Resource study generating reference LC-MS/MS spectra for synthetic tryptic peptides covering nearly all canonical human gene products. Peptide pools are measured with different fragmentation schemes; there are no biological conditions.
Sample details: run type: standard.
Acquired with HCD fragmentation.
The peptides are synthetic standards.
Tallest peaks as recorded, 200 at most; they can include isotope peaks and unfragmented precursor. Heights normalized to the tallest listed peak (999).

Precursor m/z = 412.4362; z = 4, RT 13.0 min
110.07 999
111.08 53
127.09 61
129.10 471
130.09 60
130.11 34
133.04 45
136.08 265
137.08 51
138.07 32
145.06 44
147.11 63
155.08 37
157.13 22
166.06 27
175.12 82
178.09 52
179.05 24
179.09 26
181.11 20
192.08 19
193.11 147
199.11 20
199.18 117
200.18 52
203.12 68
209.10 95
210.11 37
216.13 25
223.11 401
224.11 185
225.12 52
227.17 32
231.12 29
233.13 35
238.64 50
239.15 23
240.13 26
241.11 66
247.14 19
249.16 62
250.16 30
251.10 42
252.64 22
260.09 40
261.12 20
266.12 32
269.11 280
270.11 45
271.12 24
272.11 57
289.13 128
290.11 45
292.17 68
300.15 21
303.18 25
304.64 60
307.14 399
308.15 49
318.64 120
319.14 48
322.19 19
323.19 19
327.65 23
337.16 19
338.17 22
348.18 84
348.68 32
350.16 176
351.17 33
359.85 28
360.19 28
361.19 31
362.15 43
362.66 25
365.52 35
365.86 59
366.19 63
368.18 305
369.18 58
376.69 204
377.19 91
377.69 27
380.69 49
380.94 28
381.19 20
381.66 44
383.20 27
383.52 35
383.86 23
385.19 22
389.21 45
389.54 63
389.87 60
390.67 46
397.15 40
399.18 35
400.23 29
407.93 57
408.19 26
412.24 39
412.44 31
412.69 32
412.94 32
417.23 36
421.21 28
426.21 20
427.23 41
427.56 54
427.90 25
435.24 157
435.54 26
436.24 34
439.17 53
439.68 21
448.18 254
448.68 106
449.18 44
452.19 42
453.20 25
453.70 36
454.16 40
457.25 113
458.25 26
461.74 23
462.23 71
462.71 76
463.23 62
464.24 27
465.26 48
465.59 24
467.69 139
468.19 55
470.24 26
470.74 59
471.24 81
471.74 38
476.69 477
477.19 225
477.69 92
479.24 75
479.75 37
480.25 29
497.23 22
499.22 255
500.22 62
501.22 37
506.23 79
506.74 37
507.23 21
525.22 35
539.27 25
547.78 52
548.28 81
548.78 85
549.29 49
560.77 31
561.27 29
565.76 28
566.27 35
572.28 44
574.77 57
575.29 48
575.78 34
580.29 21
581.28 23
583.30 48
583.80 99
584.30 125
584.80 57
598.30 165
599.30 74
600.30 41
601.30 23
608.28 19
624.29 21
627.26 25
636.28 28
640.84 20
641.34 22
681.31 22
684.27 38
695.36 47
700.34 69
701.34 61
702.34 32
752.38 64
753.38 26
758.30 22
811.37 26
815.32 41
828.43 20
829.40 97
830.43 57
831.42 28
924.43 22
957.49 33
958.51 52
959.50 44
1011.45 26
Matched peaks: 110.07 -> immonium H | 111.08 -> immonium H isotope | 127.09 -> int(GP-CO) | 129.10 -> y1-H2O | 130.09 -> y1-NH3 | 130.11 -> y1-H2O isotope | 133.04 -> immonium C(cam) | 136.08 -> immonium Y | 137.08 -> immonium Y isotope | 145.06 -> int(SG) | 147.11 -> y1 | 155.08 -> int(GP) | 203.12 -> int(MV-CO) | 231.12 -> int(MV) | 233.13 -> int(PY-CO) | 241.11 -> a2 | 260.09 -> int(SGD) | 261.12 -> int(PY) | 269.11 -> b2 | 270.11 -> int(DGP) | 289.13 -> y2-H2O | 290.11 -> y2-NH3 | 292.17 -> int(YK) | 307.14 -> y2 | 308.15 -> y2 isotope | 318.64 -> b5++ | 319.14 -> b5++ isotope | 348.18 -> y5++ | 348.68 -> y5++ isotope | 350.16 -> b3-H2O | 351.17 -> b3-H2O isotope | 368.18 -> b3 | 369.18 -> b3 isotope | 376.69 -> y6++ | 377.19 -> y6++ isotope | 377.69 -> y6++ 2nd isotope | 381.66 -> b7-H2O++ | 390.67 -> b7++ | 397.15 -> int(HSGD) | 407.93 -> parent-H2O++++ | 408.19 -> parent-H2O++++ isotope | 412.44 -> parent++++ | 412.69 -> parent++++ isotope | 412.94 -> parent++++ 2nd isotope | 417.23 -> y3-H2O | 435.24 -> y3 | 436.24 -> y3 isotope | 439.17 -> b8-H2O++ | 439.68 -> b8-H2O++ isotope | 448.18 -> b8++ | 448.68 -> b8++ isotope | 449.18 -> b8++ 2nd isotope | 452.19 -> int(YKC[Carbamidomethyl]) | 453.20 -> int(YKC[Carbamidomethyl]) isotope | 467.69 -> b9-H2O++ | 468.19 -> b9-H2O++ isotope | 476.69 -> b9++ | 477.19 -> b9++ isotope | 477.69 -> b9++ 2nd isotope | 497.23 -> y9-H2O++ | 499.22 -> b4 | 500.22 -> b4 isotope | 501.22 -> b4 2nd isotope | 506.23 -> y9++ | 525.22 -> b10++ | 565.76 -> y10-H2O++ | 580.29 -> y4-H2O | 598.30 -> y4 | 599.30 -> y4 isotope | 608.28 -> a5 | 636.28 -> b5 | 681.31 -> y12-NH3++ | 695.36 -> y5 | 752.38 -> y6 | 753.38 -> y6 isotope | 924.43 -> y8 | 1011.45 -> y9
Candidates, best first:
* HMVMHSGDGPYKC[Carbamidomethyl]K	99%
Mods: carbamidomethylation on C13 | Formula: C69H107N21O20S3 | Mass error: -0.4 ppm | Backbone bonds with an ion: 12 of 13